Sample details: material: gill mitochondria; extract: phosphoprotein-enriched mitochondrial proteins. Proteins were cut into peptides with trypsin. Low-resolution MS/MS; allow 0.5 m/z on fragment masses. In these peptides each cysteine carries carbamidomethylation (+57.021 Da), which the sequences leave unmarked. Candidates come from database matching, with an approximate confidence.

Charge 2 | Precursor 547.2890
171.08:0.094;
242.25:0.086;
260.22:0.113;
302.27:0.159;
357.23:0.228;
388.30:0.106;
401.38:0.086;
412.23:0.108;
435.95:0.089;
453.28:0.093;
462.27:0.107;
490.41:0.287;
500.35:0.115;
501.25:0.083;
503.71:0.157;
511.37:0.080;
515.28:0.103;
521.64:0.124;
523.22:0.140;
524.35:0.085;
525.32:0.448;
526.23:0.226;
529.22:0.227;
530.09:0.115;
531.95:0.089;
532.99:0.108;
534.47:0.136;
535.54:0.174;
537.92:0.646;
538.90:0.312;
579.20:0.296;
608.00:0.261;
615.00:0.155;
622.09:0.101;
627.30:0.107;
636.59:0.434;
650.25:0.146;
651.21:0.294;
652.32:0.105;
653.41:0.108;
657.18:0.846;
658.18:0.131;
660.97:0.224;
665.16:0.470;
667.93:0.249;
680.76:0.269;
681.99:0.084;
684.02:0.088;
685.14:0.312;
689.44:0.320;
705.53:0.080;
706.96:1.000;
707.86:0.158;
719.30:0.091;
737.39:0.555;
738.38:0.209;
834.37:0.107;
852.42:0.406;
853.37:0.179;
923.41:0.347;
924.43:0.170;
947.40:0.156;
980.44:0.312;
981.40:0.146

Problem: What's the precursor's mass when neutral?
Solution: It comes to 1092.563 Da, via (m/z − 1.00728) × 2.

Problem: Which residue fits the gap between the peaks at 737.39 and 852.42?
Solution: The two peaks differ by 115.03; this matches aspartate (D), residue mass 115.03.

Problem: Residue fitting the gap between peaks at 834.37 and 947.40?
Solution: Delta = 113.03; match: leucine or isoleucine (L/I) (residue mass 113.08).

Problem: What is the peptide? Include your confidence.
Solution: LGADWYQIK
Match confidence: 0.99

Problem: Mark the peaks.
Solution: 171.08 is b2 | 242.25 is b3 or y2-H2O | 260.22 is y2 | 357.23 is b4 | 388.30 is y3 | 462.27 is y7++ | 515.28 is a5 | 525.32 is b5-H2O | 537.92 is p-H2O++ | 737.39 is y5 | 738.38 is y5 M+1 | 834.37 is b7 | 852.42 is y6 | 853.37 is y6 M+1 | 923.41 is y7 | 924.43 is y7 M+1 | 947.40 is b8 | 980.44 is y8 | 981.40 is y8 M+1

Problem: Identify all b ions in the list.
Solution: b2, b4, b7 and b8.

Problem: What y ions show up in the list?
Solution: y2, y3, y5, y6, y7 and y8.